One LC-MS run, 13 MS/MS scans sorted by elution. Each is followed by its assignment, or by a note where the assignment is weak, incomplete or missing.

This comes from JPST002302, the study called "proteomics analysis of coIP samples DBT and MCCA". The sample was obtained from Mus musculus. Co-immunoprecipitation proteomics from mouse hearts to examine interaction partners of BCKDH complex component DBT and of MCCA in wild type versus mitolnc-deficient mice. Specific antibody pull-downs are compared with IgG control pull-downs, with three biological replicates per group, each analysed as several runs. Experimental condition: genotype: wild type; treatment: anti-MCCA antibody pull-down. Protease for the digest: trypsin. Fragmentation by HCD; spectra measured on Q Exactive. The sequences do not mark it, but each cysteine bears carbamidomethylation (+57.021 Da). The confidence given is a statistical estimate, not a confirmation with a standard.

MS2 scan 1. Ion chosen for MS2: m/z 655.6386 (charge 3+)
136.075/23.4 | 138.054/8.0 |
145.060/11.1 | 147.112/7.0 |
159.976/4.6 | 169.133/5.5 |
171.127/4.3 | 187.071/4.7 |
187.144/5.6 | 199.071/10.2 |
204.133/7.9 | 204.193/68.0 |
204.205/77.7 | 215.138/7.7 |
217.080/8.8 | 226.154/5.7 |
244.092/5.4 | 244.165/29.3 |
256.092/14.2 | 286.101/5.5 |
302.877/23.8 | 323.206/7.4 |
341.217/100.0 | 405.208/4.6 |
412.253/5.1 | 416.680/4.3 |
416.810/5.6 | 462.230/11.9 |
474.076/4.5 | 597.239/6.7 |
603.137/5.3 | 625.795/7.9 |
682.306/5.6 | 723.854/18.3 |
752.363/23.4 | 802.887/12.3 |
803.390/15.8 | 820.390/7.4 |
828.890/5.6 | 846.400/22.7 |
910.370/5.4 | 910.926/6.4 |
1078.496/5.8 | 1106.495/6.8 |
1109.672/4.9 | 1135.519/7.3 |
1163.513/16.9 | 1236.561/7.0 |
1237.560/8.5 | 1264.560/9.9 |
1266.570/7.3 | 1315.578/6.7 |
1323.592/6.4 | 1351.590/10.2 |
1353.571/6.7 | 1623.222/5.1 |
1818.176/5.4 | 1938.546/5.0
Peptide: GSESTGPVTCRD[+14.0157]EYAPPK
Chance of being right: 30%
Other possibilities: GSESTGPVTCR[+14.0157]DEYAPPK (25%); GSESTGPVTCRDE[+14.0157]YAPPK (20%)
The site of the modification is ambiguous.
Matched peaks for the leading candidate: y3 = 341.217; y2 = 244.165; immonium Y = 136.075; y13^2+ = 752.363; y15^2+ = 846.400; y12^2+ = 723.854; y14^2+ isotope = 803.390; b3-H2O = 256.092; y14^2+ = 802.887; b2 = 145.060; y10^2+ = 625.795; y3-H2O = 323.206; y1 = 147.112; y16^2+ = 910.926; y2-H2O = 226.154; y4 = 412.253

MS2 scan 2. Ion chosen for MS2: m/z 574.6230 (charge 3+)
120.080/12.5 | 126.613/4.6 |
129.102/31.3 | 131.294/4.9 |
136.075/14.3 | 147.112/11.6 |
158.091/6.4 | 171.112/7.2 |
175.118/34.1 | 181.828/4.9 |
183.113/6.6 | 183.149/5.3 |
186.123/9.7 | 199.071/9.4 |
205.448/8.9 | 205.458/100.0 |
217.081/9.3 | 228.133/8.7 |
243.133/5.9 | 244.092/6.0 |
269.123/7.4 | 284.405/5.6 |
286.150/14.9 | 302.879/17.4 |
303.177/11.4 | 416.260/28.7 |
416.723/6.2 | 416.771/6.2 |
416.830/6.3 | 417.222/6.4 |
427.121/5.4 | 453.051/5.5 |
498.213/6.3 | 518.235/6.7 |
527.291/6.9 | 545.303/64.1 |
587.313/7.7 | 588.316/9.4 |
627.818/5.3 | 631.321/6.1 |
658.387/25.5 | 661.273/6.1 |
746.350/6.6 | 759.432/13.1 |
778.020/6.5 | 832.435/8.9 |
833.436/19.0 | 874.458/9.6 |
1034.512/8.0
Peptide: GKGM[+15.9949]QIDTDTLEIQR with an M+1 precursor
Chance of being right: 99%
Matched peaks: y4 = 545.303; y1 = 175.118; y3 = 416.260; y5 = 658.387; y2-NH3 = 286.150; y6 = 759.432; y2 = 303.177; b2 = 186.123; y7 = 874.458; y4-H2O = 527.291; b5 = 518.235; b7 = 746.350; y1-NH3 = 158.091; b6 = 631.321

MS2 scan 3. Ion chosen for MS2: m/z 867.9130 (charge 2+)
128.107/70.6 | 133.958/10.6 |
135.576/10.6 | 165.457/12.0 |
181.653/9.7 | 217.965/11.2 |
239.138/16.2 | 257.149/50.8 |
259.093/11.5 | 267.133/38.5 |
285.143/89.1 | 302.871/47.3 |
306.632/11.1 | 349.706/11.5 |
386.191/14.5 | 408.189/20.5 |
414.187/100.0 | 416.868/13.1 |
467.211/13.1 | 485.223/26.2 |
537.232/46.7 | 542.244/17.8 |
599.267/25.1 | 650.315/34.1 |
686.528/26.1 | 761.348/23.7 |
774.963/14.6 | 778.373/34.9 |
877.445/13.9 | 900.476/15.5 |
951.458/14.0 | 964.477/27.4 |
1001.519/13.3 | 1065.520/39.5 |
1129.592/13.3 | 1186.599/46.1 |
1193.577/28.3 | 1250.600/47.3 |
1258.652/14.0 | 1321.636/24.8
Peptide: [+42.0106]-LEEAGGATSVQIEM[+15.9949]NK
Chance of being right: 85%
Matched peaks: b3 = 414.187; b2 = 285.143; a1 = 128.107; a2 = 257.149; y12 = 1250.600; y4 = 537.232; y12-CH4SO = 1186.599; y9 = 1065.520; b2-H2O = 267.133; y6 = 778.373; y5 = 650.315; y11 = 1193.577; y8 = 964.477; b4 = 485.223; b6 = 599.267; y13 = 1321.636; y6-NH3 = 761.348; y3 = 408.189; b5 = 542.244; y8-CH4SO = 900.476; a3 = 386.191; y7 = 877.445; y9-CH4SO = 1001.519; b4-H2O = 467.211; int. EE = 259.093

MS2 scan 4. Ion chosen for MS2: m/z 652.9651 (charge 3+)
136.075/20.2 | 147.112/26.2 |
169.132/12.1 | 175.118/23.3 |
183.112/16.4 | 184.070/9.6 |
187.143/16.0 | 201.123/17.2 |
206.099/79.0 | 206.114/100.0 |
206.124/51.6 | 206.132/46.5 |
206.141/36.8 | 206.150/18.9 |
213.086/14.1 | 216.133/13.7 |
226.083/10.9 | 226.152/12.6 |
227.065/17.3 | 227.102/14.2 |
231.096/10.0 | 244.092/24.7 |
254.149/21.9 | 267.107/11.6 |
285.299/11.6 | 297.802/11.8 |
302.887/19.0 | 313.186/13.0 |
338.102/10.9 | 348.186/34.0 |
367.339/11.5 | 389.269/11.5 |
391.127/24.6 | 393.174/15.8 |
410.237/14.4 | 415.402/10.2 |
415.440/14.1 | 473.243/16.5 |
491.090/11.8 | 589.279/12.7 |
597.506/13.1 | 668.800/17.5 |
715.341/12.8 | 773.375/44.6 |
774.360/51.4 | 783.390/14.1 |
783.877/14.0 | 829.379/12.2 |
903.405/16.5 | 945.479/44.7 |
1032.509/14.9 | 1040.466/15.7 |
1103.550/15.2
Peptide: DQM[+15.9949]LVQWHEPVN[+0.9840]DGGSK
Chance of being right: 80%
Matched peaks: y8 = 774.360; y4 = 348.186; y1 = 147.112; b2 = 244.092; b3 = 391.127; y12-H2O^2+ = 668.800; b2-NH3 = 227.065; y9 = 903.405; y10 = 1040.466; y14^2+ = 783.877; y2-H2O = 216.133; b2-H2O = 226.083

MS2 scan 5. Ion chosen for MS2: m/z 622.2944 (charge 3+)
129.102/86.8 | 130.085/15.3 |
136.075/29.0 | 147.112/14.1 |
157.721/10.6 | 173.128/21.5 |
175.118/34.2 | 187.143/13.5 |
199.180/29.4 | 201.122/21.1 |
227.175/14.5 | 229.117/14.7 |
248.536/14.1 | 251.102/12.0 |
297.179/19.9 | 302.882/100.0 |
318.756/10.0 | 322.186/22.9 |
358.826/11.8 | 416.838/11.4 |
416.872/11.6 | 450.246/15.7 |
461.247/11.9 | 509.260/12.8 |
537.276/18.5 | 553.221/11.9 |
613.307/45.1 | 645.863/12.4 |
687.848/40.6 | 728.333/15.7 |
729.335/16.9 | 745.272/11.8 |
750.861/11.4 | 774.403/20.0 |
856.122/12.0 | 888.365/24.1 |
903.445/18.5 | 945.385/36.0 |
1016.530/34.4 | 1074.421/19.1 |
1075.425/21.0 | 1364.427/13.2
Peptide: LKVTSLM[+15.9949]EGCDYQFR with an M+2 precursor
Chance of being right: 90%
Matched peaks: y4 = 613.307; y7 = 945.385; y1 = 175.118; immonium Y = 136.075; y6 = 888.365; y2 = 322.186; y8 isotope = 1075.425; y8 = 1074.421; y5 isotope = 729.335; y3 = 450.246; y5 = 728.333

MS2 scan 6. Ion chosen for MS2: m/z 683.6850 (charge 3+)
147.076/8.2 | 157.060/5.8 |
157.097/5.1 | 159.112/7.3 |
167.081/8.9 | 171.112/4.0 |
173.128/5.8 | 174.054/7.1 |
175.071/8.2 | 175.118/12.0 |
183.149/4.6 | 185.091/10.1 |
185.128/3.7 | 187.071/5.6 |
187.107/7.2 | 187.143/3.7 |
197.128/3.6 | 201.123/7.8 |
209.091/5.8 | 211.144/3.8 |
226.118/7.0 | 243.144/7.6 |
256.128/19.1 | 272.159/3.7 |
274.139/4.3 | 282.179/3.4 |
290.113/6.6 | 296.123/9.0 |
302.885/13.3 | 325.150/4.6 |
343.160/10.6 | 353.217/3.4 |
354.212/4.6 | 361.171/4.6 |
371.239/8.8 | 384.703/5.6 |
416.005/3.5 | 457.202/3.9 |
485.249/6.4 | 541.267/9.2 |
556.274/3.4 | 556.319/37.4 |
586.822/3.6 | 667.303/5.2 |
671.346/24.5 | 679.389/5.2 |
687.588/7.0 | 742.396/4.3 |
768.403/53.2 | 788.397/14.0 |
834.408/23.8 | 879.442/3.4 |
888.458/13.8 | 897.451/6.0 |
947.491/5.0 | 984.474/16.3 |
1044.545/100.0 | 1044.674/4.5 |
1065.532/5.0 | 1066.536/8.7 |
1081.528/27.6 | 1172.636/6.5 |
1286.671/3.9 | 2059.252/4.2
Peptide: SSVSLAW[+31.9898]NKPIYDGGAPVR
Chance of being right: 85%
Matched peaks: y10 = 1044.545; y6 = 556.319; y7 = 671.346; y8 = 834.408; b3-H2O = 256.128; y14^2+ = 788.397; y16^2+ = 888.458; y1 = 175.118; b4-H2O = 343.160; y3 = 371.239; b2 = 175.071; a2 = 147.076; int. SL = 201.123; int. NK = 243.144; int. SV-CO = 159.112; int. SV = 187.107; int. GAP = 226.118; int. AW[+31.9898] = 290.113; y11 = 1172.636; int. SL-CO = 173.128; b2-H2O = 157.060; y9 = 947.491; b4 = 361.171; y3-NH3 = 354.212; int. PI-CO = 183.149; b3 = 274.139; y12 = 1286.671; int. PI = 211.144; int. SLA = 272.159; int. LA = 185.128; int. PV = 197.128; y11^2+ = 586.822

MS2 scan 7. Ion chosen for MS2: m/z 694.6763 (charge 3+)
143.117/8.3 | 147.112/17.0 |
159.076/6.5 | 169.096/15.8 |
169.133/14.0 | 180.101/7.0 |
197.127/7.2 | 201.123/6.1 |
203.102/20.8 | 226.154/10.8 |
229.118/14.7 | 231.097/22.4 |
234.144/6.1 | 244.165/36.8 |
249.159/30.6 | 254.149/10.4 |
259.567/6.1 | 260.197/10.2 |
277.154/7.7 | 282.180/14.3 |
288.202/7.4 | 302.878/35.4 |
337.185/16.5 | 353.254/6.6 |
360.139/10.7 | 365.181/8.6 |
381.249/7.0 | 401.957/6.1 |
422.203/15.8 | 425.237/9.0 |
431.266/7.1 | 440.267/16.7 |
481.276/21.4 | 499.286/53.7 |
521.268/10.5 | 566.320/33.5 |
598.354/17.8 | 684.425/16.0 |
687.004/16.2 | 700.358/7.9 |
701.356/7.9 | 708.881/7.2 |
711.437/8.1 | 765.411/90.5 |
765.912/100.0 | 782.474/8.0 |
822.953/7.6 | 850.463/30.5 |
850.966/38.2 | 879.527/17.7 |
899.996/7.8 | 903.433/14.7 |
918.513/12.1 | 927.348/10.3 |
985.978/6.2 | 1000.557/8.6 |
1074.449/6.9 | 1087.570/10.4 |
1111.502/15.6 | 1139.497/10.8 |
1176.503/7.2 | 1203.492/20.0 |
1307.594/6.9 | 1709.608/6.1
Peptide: IYAM[+15.9949]NSEGLGEPALVPGTPK and a sodium ion in place of a proton (+21.982 Da), position not fixed by the fragments
Chance of being right: 40%
Matched peaks: y5 = 499.286; y2 = 244.165; a2 = 249.159; y5-H2O = 481.276; b11 = 1203.492; y6 = 598.354; y9 = 879.527; y1 = 147.112; y9^2+ = 440.267; y18^2+ = 903.433; int. PAL = 282.180; y2-H2O = 226.154; b11-CH4SO = 1139.497; int. VPG = 254.149; y7 = 711.437; y8 = 782.474; b2 = 277.154; y9-H2O^2+ = 431.266; int. PALV = 381.249; b10 = 1074.449

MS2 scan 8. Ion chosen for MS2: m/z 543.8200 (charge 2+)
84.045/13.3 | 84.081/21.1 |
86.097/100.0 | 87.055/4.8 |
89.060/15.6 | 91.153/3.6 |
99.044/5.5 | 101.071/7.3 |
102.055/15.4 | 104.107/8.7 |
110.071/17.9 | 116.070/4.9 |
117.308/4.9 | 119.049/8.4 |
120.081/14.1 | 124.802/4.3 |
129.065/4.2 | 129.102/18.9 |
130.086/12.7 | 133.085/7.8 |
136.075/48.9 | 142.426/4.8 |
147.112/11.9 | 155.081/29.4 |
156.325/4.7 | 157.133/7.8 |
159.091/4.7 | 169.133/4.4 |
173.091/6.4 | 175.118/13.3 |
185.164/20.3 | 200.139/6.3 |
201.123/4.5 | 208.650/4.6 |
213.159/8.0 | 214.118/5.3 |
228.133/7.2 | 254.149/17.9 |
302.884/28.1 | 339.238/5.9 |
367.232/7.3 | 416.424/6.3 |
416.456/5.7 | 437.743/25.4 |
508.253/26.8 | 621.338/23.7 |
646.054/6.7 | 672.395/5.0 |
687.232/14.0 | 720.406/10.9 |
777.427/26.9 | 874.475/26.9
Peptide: IVPGVIGLM[+31.9898]R
Chance of being right: 85%
Matched peaks: immonium L/I = 86.097; int. PG = 155.081; y7 = 777.427; y8 = 874.475; y4 = 508.253; y8^2+ = 437.743; y5 = 621.338; a2 = 185.164; int. VPG = 254.149; y1 = 175.118; y6 = 720.406; b2 = 213.159; b4 = 367.232; a4 = 339.238

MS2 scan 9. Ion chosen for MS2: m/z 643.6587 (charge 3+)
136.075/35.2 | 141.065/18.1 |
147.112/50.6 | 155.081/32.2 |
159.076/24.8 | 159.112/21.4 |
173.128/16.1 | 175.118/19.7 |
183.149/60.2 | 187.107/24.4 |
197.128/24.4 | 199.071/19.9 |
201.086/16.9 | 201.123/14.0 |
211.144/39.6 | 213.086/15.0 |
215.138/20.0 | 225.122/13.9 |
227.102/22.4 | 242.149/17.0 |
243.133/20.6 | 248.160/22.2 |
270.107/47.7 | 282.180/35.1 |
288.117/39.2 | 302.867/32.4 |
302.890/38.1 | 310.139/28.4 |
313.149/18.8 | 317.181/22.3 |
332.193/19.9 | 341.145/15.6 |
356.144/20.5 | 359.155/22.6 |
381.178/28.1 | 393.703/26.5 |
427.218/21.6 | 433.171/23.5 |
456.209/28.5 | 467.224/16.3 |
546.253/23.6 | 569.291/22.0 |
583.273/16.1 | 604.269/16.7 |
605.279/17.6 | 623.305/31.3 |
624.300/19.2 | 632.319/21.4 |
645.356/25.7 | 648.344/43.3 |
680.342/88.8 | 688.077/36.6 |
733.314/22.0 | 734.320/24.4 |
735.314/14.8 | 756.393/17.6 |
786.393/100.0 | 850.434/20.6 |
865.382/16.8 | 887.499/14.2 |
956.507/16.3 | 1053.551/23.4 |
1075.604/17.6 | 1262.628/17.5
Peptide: ASEAPLPPDSLNIM[+15.9949]DITK with an M+1 precursor
Chance of being right: 99%
Matched peaks: y12^2+ = 680.342; y1 = 147.112; b3-H2O = 270.107; y12-CH4SO^2+ = 648.344; b3 = 288.117; int. APL = 282.180; y5 = 623.305; b5 = 456.209; int. PPD = 310.139; b2 = 159.076; b4 = 359.155; y2 = 248.160; b6 = 569.291; y7 = 850.434; int. PPDSLN = 624.300; b2-H2O = 141.065; y11 = 1262.628; b4-H2O = 341.145

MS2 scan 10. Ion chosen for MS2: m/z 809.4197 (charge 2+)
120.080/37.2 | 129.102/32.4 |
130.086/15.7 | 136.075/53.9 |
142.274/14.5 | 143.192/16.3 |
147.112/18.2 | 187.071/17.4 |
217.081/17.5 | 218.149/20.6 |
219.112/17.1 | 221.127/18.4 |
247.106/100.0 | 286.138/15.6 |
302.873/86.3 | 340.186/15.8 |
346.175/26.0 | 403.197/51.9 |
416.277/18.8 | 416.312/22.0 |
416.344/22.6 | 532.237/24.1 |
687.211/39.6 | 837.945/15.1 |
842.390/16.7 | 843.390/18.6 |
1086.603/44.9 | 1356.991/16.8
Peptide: [+26.0157]-YGVGEPLESESLIAK
Chance of being right: 40%
Matched peaks: b2 = 247.106; immonium Y = 136.075; b4 = 403.197; y10 = 1086.603; y1-H2O = 129.102; b3 = 346.175; b5 = 532.237; y2 = 218.149; y1 = 147.112; int. ES = 217.081; int. GE = 187.071; a2 = 219.112; int. EPL = 340.186; y1-NH3 = 130.086; int. VGE = 286.138

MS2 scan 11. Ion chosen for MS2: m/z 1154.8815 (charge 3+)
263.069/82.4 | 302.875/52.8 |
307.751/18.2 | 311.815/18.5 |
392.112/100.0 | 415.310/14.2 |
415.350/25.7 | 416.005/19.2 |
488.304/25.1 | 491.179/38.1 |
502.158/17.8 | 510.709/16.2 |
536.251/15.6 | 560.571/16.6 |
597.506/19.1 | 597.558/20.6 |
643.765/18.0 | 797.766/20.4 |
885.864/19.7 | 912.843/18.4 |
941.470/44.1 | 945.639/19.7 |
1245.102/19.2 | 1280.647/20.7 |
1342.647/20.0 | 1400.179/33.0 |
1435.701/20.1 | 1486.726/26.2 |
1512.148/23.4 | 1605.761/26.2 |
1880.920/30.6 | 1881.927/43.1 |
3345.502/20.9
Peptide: M[+15.9949]DEVTADSVTLSWEPPKYDGGSSIN[+0.9840]NYIVEK with an M+1 precursor
Chance of being right: 45%
Other possibilities: M[+15.9949]DEVTADSVTLSWEPPKYDGGSSINN[+0.9840]YIVEK with an M+1 precursor (40%)
Matched peaks for the leading candidate: b3 = 392.112; b2 = 263.069; y17^2+ = 941.470; y17 = 1881.927; b4 = 491.179; y25^2+ = 1400.179; y4 = 488.304; y26^2+ = 1435.701; y24^2+ = 1342.647

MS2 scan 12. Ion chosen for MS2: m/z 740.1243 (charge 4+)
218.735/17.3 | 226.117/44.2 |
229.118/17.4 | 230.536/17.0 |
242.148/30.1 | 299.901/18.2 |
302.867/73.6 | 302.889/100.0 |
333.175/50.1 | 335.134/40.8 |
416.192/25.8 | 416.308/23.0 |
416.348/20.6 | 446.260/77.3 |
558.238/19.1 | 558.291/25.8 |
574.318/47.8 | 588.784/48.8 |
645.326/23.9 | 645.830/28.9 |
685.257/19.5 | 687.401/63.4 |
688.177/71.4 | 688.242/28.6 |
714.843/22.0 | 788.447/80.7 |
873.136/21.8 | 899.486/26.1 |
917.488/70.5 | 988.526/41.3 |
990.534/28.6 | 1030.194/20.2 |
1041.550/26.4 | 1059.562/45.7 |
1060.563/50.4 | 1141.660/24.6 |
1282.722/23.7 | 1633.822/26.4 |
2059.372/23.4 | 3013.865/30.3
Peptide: GNYPQSSTAAPDHALLSSVAAETLQLGEK with an M+2 precursor
Chance of being right: 90%
Matched peaks: y7 = 788.447; y4 = 446.260; y8 = 917.488; y6 = 687.401; y10 isotope = 1060.563; y3 = 333.175; y5 = 574.318; y10 = 1059.562; y9 = 988.526; b3 = 335.134; int. VAA = 242.148; y10-H2O = 1041.550; y8-H2O = 899.486

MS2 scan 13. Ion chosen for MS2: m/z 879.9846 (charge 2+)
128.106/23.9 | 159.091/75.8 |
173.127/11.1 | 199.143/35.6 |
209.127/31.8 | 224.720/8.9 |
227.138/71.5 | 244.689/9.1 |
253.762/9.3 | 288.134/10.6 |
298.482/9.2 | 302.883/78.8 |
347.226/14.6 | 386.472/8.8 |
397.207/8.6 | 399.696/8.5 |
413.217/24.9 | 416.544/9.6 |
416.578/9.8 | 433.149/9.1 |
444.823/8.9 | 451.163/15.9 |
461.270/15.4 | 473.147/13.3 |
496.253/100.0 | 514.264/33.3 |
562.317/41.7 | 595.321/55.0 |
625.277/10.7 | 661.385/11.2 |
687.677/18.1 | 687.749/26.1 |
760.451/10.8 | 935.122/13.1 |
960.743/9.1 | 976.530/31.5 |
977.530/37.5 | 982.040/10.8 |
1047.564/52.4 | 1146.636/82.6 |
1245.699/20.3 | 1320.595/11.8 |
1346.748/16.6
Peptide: [+42.0106]-LAWTVVASEVVTNSLK
Chance of being right: 85%
Matched peaks: b4-H2O = 496.253; y11 = 1146.636; immonium W = 159.091; b2 = 227.138; b5-H2O = 595.321; y10 = 1047.564; y5 = 562.317; y9 isotope = 977.530; a2 = 199.143; b4 = 514.264; b2-H2O = 209.127; y9 = 976.530; b3 = 413.217; a1 = 128.106; y12 = 1245.699; y13 = 1346.748; y4 = 461.270; y3 = 347.226; y6 = 661.385; y7 = 760.451; int. WT = 288.134